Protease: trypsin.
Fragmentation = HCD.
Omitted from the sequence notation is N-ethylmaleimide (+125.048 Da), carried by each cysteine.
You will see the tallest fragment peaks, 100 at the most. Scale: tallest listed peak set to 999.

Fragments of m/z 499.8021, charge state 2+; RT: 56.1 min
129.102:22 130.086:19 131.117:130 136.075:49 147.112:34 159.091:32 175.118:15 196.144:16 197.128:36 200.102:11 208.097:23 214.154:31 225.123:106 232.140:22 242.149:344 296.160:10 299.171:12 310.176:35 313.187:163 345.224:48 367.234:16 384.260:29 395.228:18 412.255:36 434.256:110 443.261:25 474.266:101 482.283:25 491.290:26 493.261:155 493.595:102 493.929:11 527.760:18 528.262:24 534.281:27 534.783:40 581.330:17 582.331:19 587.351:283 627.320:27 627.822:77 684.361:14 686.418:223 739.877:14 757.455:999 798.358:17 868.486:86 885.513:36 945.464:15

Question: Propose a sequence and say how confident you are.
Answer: LQAVIELGR (prob. 99%)

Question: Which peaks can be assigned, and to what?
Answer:
y1: 175.12
int(QA): 200.10
a2: 214.15
b2-NH3: 225.12
y2: 232.14
b2: 242.15
b3-NH3: 296.16
int(QAV): 299.17
b3: 313.19
y3: 345.22
a4: 384.26
b4-NH3: 395.23
b4: 412.26
y8-H2O^2+: 434.26
y8^2+: 443.26
y4: 474.27
precursor-NH3^2+: 491.29
y5: 587.35
y6: 686.42
y7: 757.46
y8-NH3: 868.49
y8: 885.51

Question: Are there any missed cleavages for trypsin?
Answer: Missed sites: 0.

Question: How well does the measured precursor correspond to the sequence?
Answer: Against the calculated m/z of 499.8033, the error is -2.4 ppm.

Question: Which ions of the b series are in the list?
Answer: b2, b3 and b4.